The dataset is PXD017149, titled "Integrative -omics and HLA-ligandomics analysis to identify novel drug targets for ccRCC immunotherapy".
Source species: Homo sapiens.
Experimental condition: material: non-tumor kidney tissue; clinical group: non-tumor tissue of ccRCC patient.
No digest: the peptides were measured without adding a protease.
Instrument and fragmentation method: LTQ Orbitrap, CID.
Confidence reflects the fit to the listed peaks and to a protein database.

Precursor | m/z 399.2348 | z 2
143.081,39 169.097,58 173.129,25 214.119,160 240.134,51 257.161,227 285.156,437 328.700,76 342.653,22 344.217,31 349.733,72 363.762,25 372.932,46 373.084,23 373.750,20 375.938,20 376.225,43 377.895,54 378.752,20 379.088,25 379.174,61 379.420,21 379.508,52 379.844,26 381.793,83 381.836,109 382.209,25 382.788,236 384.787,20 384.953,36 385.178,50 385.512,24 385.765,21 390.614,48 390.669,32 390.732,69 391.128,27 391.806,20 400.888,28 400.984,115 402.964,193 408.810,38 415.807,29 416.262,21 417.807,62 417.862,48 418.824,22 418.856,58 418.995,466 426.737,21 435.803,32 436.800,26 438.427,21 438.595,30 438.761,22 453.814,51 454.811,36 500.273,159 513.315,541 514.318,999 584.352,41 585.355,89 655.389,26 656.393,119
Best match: AAAAPRAVA
Confidence: 75%
Competing matches: AAAALPGAR [10%]
Fragment assignments for the first candidate:
143.081 b2
214.119 b3
240.134 int(AAP)
257.161 y5^2+
285.156 b4
382.209 b5
416.262 y4
513.315 y5
584.352 y6
655.389 y7